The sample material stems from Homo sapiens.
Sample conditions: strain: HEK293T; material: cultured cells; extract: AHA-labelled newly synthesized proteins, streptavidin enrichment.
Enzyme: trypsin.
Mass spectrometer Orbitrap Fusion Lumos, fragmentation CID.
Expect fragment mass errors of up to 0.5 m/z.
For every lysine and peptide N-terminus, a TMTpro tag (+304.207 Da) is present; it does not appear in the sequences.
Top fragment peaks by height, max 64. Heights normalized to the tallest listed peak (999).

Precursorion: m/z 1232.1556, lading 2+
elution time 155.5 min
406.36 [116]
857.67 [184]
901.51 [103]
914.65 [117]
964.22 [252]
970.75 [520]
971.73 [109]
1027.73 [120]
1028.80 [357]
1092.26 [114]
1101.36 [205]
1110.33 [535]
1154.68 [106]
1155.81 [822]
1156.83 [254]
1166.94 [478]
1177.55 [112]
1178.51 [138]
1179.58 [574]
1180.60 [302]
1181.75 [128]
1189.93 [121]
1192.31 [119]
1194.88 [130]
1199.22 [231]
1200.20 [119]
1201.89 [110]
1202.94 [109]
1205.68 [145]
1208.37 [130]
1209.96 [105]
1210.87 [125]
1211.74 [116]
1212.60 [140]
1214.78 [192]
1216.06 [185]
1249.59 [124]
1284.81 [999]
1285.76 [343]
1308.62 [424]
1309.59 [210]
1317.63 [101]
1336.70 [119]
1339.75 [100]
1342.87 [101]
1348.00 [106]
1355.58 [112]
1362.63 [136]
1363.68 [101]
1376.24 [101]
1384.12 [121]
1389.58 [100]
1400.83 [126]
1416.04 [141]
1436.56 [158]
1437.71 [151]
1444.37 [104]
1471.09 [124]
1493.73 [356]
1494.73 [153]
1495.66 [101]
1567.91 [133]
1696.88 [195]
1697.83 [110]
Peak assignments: y10+ at 1179.58 | y11+ at 1308.62 | y12+ at 1436.56 | y13+ at 1493.73 | b1+ at 406.36 | b5+ at 857.67 | b6+ at 970.75 | b7+ at 1027.73 | b8+ at 1155.81 | b9+ at 1284.81 | b12+ at 1567.91 | b13+ at 1696.88 | b6+ isotope at 971.73 | b8+ isotope at 1156.83 | y10+ isotope at 1180.60 | b9+ isotope at 1285.76 | y11+ isotope at 1309.59 | y12+ isotope at 1437.71 | y13+ isotope at 1494.73 | b13+ isotope at 1697.83
Hits:
  TPIQILGQEPDAEMVEYLI (90%)
Modified residues: only the fixed ones
Formula: C105[13C]7H180N22[15N]2O35S
Intensity explained: 48%
Bond coverage: 8 of 18
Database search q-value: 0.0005
Protein: Angiomotin (AMOT, Q4VCS5)
Observed mass: 2462.297 Da